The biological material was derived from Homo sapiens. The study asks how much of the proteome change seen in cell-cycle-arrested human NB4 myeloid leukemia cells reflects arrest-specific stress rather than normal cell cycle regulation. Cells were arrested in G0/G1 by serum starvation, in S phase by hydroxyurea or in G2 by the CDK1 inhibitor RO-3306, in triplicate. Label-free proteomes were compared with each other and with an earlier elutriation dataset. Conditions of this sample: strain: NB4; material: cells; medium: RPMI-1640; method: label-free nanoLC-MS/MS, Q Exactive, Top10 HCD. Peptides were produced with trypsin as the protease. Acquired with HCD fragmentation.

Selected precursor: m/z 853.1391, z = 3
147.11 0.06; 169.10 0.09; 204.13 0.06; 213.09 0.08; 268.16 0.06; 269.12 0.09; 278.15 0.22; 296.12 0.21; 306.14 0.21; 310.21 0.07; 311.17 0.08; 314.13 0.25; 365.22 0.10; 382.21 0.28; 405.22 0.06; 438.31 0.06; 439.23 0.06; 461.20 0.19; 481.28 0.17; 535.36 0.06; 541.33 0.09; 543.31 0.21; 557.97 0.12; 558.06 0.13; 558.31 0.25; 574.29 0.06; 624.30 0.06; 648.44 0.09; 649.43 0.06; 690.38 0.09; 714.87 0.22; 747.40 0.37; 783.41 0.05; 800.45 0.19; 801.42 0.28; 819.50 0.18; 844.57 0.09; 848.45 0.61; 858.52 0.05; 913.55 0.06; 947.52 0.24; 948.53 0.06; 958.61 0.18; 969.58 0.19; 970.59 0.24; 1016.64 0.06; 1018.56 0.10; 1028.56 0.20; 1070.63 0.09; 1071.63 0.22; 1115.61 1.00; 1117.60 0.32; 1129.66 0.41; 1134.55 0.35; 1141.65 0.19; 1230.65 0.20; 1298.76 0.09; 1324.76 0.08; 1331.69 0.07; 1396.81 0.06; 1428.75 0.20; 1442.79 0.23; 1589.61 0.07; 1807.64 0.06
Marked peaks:
mz,ion
147.11,y1
169.10,int. AP
213.09,int. DP
268.16,int. PAV
269.12,b3
296.12,int. PTD-H2O
310.21,int. PLV
311.17,int. PVN
314.13,int. PTD
365.22,y3
382.21,b4
438.31,int. PLVK
481.28,b5
535.36,int. PLVKP
558.31,y11^2
648.44,int. PLVKPL
690.38,y6
714.87,y14^2
747.40,y7
819.50,b8
848.45,y8
947.52,y9
1018.56,y10
1115.61,y11
1129.66,b11
1230.65,y12
1331.69,y13
1428.75,y14
1442.79,b14
Interpretation: [Carbamyl]-GAPLVKPLPVNPTDPAVTGPDIFAK (confidence 0.99)
Mods: carbamylation on the N-terminus
Elemental formula: C118H189N29O34
Calculated mass: 2556.3952 Da
Error: +0.1 ppm
Bonds covered: 15 of 24
Source protein: Tyrosine-protein phosphatase non-receptor type 23 (PTPN23, Q9H3S7)
Protein positions: 335-359